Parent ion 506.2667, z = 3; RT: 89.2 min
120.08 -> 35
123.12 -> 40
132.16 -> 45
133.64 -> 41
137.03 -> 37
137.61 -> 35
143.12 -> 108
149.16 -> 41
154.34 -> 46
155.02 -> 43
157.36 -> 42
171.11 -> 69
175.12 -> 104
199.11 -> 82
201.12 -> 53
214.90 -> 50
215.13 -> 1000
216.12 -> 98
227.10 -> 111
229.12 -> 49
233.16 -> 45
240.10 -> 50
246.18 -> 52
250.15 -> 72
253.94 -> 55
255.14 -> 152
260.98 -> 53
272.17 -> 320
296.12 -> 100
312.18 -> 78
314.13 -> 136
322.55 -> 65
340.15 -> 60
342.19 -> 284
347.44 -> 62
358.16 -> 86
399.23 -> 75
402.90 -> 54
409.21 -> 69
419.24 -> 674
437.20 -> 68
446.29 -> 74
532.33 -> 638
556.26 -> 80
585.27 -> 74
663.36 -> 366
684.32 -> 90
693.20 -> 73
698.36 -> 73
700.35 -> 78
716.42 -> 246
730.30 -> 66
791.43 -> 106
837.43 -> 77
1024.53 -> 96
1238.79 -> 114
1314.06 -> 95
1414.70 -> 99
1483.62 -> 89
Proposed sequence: VAPESLEQMLFPR, 99%
Mods: none
Elemental formula: C68H109N17O20S
Share of listed intensity explained: 43%
Bonds covered: 7 of 12
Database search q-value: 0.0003
Source protein: Pyruvate, phosphate dikinase (THSYN_04510, A0A2K8U4G1)
Observed mass: 1515.778 Da
Residues whose order the peaks leave open: V1-A2, P3-E7
Fragment ions: {"y3": 419.24, "y4": 532.33, "y5": 663.36, "y2": 272.17, "y2-NH3": 255.14, "internal PES": 314.13, "a2": 143.12, "y6": 791.43, "y1": 175.12, "internal PES-H2O": 296.12, "internal PESLEQ": 684.32, "internal PESLE": 556.26, "y12-H2O++": 700.35, "b3-H2O": 250.15, "b2": 171.11, "Imm-F": 120.08}

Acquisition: Material from Candidatus Thiodictyon syntrophicum str. Cad16 was analysed. Sample details: strain: Cad16T; genome: GCA_002813775.1; material: cells from in situ dialysis bag culture; medium: autotrophic Pfennig's medium II; setting: Lake Cadagno chemocline, in situ. The digestion used trypsin. Instrument: Q Exactive; fragmentation: HCD.